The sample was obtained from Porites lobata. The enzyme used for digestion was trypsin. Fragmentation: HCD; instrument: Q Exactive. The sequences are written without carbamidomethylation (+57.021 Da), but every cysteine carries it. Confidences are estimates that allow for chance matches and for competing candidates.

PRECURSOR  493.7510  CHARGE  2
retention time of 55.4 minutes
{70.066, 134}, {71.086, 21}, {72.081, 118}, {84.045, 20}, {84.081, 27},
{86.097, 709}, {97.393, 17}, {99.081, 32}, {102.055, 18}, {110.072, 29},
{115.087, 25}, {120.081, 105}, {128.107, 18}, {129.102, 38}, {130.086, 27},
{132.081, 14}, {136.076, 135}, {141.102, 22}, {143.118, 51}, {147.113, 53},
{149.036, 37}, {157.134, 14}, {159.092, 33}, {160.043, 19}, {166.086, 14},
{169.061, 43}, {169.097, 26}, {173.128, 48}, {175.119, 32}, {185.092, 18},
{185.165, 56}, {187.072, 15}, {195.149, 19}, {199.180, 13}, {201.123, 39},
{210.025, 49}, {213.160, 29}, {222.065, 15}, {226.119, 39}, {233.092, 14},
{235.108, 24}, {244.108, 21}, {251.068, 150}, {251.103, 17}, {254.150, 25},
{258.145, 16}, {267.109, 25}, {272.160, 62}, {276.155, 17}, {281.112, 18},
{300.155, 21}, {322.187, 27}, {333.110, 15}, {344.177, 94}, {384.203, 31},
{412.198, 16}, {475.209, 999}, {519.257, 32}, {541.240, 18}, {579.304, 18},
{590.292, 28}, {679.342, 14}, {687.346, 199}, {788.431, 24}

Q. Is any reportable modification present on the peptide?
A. Yes. Mods: acetylation on the N-terminus.

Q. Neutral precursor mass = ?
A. 985.487 Da; that is (m/z − 1.00728) times 2.

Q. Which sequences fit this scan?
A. (+42.01)-SGLPAGWEK, almost certain, 99%

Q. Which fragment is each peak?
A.
- 70.07: imm. P
- 84.05: imm. E-H2O
- 84.08: imm. K-NH3
- 86.10: imm. L/I
- 102.06: a1
- 129.10: y1-H2O
- 130.09: y1-NH3
- 147.11: y1
- 159.09: imm. W
- 169.06: b2-H2O
- 187.07: b2
- 226.12: PAG internal
- 258.15: y2-H2O
- 272.16: a3
- 276.16: y2
- 300.16: b3
- 344.18: y6++
- 412.20: PAGW internal
- 519.26: y4
- 541.24: PAGWE internal
- 590.29: y5
- 687.35: y6

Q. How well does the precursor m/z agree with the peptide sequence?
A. Calc. m/z 493.7507, error +0.6 ppm.

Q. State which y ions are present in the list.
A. y1, y2, y4, y5 and y6.

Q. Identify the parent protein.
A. Peptidyl-prolyl cis-trans isomerase (PLOB_00009549, A0ABN8QUY8), residues 2 to 10.